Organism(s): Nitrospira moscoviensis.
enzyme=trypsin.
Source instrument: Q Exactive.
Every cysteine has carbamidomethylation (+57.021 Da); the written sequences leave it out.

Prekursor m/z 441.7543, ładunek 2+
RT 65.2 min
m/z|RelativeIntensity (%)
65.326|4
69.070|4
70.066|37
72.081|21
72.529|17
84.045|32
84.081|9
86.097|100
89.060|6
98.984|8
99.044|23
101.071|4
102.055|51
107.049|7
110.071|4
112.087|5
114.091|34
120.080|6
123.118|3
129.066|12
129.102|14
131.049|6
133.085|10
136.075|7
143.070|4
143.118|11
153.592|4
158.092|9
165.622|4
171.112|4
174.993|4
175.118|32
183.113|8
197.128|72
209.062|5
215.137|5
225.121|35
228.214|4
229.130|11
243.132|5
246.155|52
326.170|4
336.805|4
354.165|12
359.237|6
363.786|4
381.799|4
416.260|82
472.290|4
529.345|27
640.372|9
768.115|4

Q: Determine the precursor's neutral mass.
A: 881.494 Da [(m/z − 1.00728) × 2].

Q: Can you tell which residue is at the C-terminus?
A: Arginine, R.

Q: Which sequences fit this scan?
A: [Gln->pyro-Glu]-QIELGIAR
Estimated probability: 0.99
Not ruled out: none found

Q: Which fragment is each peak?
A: y1 = 175.118, y2 = 246.155, y3 = 359.237, y4 = 416.260, y5 = 529.345, b2 = 225.121, b3 = 354.165, y1-NH3 = 158.092, y2-NH3 = 229.130, y6-H2O = 640.372, a1 = 84.045, a2 = 197.128, a3 = 326.170, int LG-CO = 143.118, int LG = 171.112, int IE-CO = 215.137, int IE = 243.132, imm L/I = 86.097, imm Q = 101.071, imm E = 102.055, imm R-NH3 = 112.087